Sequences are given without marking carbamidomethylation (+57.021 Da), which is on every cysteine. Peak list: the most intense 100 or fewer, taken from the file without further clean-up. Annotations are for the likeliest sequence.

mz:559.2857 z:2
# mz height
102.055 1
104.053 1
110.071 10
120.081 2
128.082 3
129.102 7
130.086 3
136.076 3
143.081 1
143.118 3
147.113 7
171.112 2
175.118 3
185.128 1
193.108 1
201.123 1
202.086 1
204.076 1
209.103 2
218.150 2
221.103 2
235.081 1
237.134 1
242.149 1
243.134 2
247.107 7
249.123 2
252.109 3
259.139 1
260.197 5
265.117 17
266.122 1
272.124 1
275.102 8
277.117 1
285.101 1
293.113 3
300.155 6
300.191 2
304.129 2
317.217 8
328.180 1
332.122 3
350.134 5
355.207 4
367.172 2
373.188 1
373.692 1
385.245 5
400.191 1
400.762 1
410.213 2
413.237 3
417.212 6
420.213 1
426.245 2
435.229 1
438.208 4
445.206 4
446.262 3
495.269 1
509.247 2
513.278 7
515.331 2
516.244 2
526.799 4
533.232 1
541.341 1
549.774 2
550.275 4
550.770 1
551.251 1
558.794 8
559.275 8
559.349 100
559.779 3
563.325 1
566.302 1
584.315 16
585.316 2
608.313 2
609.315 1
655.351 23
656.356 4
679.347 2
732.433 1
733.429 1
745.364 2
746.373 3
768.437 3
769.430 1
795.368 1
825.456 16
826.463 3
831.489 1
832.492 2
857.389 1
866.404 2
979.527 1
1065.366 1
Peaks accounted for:
- 147.113: y1 +K
- 218.150: y2 +A
- 355.207: y3 +H
- 426.245: y4 +A
- 513.278: y5 +S
- 584.315: y6 +A
- 655.351: y7 +A
- 328.180: y7^2
- 768.437: y8 +L
- 825.456: y9 +G
- 413.237: y9^2
- 293.113: b2 +EY
- 350.134: b3 +G
- 129.102: y1-18
- 130.086: y1-17
- 201.123: y2-17
- 495.269: y5-18
- 566.302: y6-18
- 275.102: b2-18
- 332.122: b3-18
- 445.206: b4-18
- 516.244: b5-18
- 102.055: a1
- 265.117: a2
- 550.275: parent-18^2
- 550.770: parent-17^2
- 143.081: int(AA)
- 143.118: int(GL-28)
- 171.112: int(GL)
- 185.128: int(LA)
- 209.103: int(AH)
- 242.149: int(GLA)
- 367.172: int(ASAH)
- 110.071: H immonium
- 136.076: Y immonium
- 266.122: a2 iso1
- 585.316: y6 iso1
- 656.356: y7 iso1
- 826.463: y9 iso1
Call: EYGLAASAHAK (0.99)
Mods: none | Error: +0.4 ppm | Intensity explained: 44% | Backbone bonds with an ion: 9 of 10 | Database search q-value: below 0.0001 | Precursor neutral mass: 1116.557 Da | Residues whose order the peaks leave open: E1-Y2

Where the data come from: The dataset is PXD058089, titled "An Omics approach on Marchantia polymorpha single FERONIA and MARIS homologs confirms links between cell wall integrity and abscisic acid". Biological source: Marchantia polymorpha. The sample: run type: fraction series; material: thallus with rhizoids; pooled conditions: Tak-1, Tak-2, Mpfer-1, Mpmri-1; extract: strong cation exchange fractionation; fraction: SCX fraction 8. enzyme=trypsin. MS instrument: Q Exactive Plus | fragmentation: HCD.